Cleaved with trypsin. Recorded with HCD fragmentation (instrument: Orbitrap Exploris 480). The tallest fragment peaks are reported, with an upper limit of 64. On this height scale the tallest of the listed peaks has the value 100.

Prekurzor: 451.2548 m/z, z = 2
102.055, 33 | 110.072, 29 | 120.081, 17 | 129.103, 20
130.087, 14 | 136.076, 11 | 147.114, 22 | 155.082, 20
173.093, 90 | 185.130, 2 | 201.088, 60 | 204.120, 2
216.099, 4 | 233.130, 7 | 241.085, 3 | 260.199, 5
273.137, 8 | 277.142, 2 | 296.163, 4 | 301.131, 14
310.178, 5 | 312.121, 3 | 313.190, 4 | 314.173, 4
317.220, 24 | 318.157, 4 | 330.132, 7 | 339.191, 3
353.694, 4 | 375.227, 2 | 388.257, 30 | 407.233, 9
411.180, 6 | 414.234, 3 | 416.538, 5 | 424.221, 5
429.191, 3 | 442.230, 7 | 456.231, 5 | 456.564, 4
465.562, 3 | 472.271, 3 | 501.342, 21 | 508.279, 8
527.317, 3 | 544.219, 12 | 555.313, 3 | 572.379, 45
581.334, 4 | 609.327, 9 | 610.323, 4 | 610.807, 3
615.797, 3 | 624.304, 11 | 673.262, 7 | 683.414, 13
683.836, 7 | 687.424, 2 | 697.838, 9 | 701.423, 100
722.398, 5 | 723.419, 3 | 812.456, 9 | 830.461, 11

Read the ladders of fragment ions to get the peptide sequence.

The neutral mass calculated from the precursor m/z 451.2548 and charge 2+ is 900.495 Da.

y ions in order from the C-terminus, measured from water plus a proton (19.018):
y1 147.114: +128.096 = K
y2 260.199: +113.085 = L/I
y3 317.220: +57.021 = G
y4 388.257: +71.037 = A
y5 501.342: +113.085 = L/I
y6 572.379: +71.037 = A
y7 701.423: +129.044 = E
y8 830.461: +129.038 = E
Whole peptide (MH+) minus the last y ion: 71.04 = A

Beginning at a proton (1.007), read the b ions from the N-terminus:
b2 201.088: +200.081 = a mass that would fit A + E, or C + P
b3 330.132: +129.044 = E

The peptide in the match is AEEALAGLK, at 900.492 Da by calculation. These steps cannot tell L from I.

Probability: 99%
Fragment annotation: [(147.114, "y_1 +K"), (260.199, "y_2 +L"), (317.220, "y_3 +G"), (388.257, "y_4 +A"), (501.342, "y_5 +L"), (572.379, "y_6 +A"), (701.423, "y_7 +E"), (830.461, "y_8 +E"), (201.088, "b_2 +AE"), (330.132, "b_3 +E"), (129.103, "y_1-H2O"), (130.087, "y_1-NH3"), (683.414, "y_7-H2O"), (812.456, "y_8-H2O"), (312.121, "b_3-H2O"), (624.304, "b_7-H2O"), (173.093, "a_2"), (185.130, "internal-AL"), (296.163, "internal-EAL-H2O"), (313.190, "internal-ALAG"), (314.173, "internal-EAL"), (102.055, "imm. E")]